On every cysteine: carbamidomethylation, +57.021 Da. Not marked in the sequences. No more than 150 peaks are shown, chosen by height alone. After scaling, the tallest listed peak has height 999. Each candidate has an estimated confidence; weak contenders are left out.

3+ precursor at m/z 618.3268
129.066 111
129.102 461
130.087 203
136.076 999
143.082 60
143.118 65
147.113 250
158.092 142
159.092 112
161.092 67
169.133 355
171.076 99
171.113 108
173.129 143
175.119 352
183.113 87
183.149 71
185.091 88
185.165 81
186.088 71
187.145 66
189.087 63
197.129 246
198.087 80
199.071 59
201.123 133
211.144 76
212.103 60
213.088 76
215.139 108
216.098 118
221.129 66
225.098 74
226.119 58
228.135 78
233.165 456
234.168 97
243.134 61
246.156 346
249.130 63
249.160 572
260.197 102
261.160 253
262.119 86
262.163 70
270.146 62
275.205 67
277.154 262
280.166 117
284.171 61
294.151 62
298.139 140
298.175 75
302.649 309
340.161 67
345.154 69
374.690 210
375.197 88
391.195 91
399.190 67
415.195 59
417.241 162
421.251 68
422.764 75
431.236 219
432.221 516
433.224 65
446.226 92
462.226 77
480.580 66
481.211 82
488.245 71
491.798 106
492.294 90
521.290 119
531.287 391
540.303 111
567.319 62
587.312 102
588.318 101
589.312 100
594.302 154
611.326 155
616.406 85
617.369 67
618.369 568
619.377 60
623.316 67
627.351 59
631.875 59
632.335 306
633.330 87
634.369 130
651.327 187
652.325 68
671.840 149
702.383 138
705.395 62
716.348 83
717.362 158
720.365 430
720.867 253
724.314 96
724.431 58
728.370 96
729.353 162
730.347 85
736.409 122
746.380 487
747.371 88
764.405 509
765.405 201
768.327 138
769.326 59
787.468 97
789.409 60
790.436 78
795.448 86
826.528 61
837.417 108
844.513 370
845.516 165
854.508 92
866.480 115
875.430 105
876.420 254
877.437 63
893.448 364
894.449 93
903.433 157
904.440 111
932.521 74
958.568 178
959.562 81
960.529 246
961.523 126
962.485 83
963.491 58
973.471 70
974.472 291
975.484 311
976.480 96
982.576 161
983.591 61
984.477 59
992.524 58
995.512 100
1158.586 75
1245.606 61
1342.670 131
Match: GGQTHLGLPVFNTVGEAR
Match confidence: 0.99
Not ruled out: n/a
PTMs: none
Backbone bonds with an ion: 13 of 17
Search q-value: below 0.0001
From protein: Succinate--CoA ligase [ADP/GDP-forming] subunit alpha, mitochondrial (EmuJ_001199000, A0A068XYV5)
Organism: Echinococcus multilocularis
Peak labels:
- y1+, 175.12
- y2+, 246.16
- y3+, 375.20
- y4+, 432.22
- y5+, 531.29
- y6+, 632.34
- y7+, 746.38
- y8+, 893.45
- y9+, 992.52
- b5+, 481.21
- b6+, 594.30
- b7+, 651.33
- b8+, 764.41
- b9++, 431.24
- b10+, 960.53
- b12++, 611.33
- y1-NH3+, 158.09
- y4-NH3+, 415.20
- y7-H2O+, 728.37
- y7-NH3+, 729.35
- y8-H2O+, 875.43
- y8-NH3+, 876.42
- y9-NH3+, 975.48
- y9-NH3++, 488.25
- b3-H2O+, 225.10
- b8-NH3+, 747.37
- b14-H2O++, 702.38
- a8+, 736.41
- y4+ isotope, 433.22
- b7+ isotope, 652.33
- b8+ isotope, 765.41
- y8+ isotope, 894.45
- y9-NH3+ isotope, 976.48

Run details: The sample comes from Echinococcus multilocularis. Experimental condition: material: metacestode vesicle tissue; method: nanoLC C18, Q Exactive, data-dependent label-free. Digest: trypsin. Peptide fragmentation: HCD.